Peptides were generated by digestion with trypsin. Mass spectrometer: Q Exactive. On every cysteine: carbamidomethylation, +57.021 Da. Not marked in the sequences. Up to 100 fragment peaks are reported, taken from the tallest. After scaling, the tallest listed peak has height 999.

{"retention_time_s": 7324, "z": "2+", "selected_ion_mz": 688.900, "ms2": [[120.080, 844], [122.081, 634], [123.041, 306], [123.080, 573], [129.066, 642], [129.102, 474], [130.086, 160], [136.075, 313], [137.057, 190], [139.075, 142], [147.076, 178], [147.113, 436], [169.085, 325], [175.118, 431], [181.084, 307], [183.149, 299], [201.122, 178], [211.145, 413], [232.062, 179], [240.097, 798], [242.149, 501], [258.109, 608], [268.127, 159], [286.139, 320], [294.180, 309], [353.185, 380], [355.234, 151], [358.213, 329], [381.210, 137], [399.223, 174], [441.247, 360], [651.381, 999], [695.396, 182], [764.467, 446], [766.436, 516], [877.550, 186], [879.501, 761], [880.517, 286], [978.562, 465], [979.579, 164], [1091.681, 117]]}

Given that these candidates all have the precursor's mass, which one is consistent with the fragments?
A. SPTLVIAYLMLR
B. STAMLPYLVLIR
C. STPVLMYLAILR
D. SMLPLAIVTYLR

Option A.

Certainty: 95%
Peak annotations:
m/z 879.50: y7
m/z 766.44: y6
m/z 978.56: y8
m/z 175.12: y1
m/z 358.21: int LML
m/z 286.14: b3
m/z 136.08: imm. Y
m/z 695.40: y5
m/z 399.22: b4
m/z 268.13: b3-H2O
m/z 381.21: b4-H2O
m/z 1091.68: y9
Likely also present: EQLQLLPLFFK, charge 2, m/z 688.40; its peaks: y1 147.11, b2 258.11, y2 294.18, y3 441.25, y5 651.38, y6 764.47, y7 877.55